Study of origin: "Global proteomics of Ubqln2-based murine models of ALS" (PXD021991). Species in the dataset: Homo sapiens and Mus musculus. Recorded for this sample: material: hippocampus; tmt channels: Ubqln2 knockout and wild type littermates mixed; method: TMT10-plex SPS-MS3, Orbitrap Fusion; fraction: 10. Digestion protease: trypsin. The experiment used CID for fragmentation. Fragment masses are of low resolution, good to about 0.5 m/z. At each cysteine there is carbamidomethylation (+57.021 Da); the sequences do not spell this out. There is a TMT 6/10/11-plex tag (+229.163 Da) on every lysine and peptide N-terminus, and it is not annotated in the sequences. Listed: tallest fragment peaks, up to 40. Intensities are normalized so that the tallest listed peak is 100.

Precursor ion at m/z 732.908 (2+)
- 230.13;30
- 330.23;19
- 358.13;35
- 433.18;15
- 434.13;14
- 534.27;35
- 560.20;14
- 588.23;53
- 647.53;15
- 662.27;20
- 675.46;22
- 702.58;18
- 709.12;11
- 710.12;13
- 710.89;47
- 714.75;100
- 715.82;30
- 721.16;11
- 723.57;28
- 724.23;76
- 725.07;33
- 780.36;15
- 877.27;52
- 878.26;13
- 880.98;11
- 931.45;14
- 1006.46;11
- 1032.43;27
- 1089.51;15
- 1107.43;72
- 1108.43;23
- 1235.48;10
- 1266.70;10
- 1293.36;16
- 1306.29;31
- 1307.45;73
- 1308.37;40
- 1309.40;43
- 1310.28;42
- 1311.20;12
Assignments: y2 433.18, y3 534.27, y4 662.27, y6 877.27, y7 1006.46, y8 1107.43, b1 358.13, b3 588.23, b6 931.45, b7 1032.43, a1 330.23, a3 560.20, b8 or y8-H2O 1089.51, p-H2O 2+ 724.23, y6 iso1 878.26, y8 iso1 1108.43
Ranking:
* QTESQQTGK 99%
Backbone bonds with an ion: 6 of 8
From protein: Terminal uridylyltransferase 4 (Tut4, B2RX14)
Protein positions: 194-202
Order not fixed by the main ion series: S4-Q5, G8-K9